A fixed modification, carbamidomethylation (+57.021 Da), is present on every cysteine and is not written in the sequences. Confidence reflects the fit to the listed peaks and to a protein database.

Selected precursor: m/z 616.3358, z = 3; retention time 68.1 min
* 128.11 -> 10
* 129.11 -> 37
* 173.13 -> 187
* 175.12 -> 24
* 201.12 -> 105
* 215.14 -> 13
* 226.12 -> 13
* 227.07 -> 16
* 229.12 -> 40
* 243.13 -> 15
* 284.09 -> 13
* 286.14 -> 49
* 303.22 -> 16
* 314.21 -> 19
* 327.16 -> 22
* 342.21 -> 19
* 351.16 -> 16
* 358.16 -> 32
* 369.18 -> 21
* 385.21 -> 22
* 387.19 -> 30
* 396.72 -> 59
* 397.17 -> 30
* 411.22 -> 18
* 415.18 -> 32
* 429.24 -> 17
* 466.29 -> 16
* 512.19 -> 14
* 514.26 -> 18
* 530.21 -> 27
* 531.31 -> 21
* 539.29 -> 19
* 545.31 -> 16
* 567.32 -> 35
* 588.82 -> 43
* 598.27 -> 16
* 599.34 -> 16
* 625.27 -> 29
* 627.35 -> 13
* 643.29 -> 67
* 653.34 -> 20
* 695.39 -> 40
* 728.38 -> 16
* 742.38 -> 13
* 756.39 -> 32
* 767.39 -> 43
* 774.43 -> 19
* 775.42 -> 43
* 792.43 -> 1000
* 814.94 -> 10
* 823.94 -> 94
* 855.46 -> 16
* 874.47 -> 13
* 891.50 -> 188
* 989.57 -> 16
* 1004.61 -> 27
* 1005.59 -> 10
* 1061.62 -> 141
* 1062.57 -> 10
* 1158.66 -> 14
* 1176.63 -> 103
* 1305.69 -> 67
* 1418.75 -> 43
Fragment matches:
y1 175.12
y3 466.29
y4 567.32
y5 695.39
y6 792.43
y6++ 396.72
y7 891.50
y9 1061.62
y9++ 531.31
y10 1176.63
y10++ 588.82
y11 1305.69
y11++ 653.34
y12 1418.75
y13++ 767.39
y14++ 823.94
b2 201.12
b3 314.21
b4 429.24
y6-H2O 774.43
y6-NH3 775.42
y7-NH3 874.47
y14-H2O++ 814.94
b4-H2O 411.22
a2 173.13
int(PQ) 226.12
int(LD) 229.12
int(DGL) 286.14
int(PQT) 327.16
int(DLE) 358.16
int(DGLV) 385.21
int(LEDG) 415.18
Peptide call: SILDLEDGLVPQTYKR (high, 99%)
Molecular formula: C82H135N21O27 | Calculated monoisotopic mass: 1845.9836 Da | Share of listed intensity explained: 80% | Bond coverage: 12 of 15 | Order not fixed by the main ion series: S1-I2, G8-L9, Y14-K15

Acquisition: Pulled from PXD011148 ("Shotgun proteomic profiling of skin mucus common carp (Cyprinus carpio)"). The sample material stems from Cyprinus carpio. Experimental condition: material: skin mucus; treatment: Ichthyophthirius multifiliis exposure by cohabitation; time: 9 days post-exposure; group: exposed 9 days. Enzyme used for proteolysis: trypsin. Spectra from TripleTOF 5600.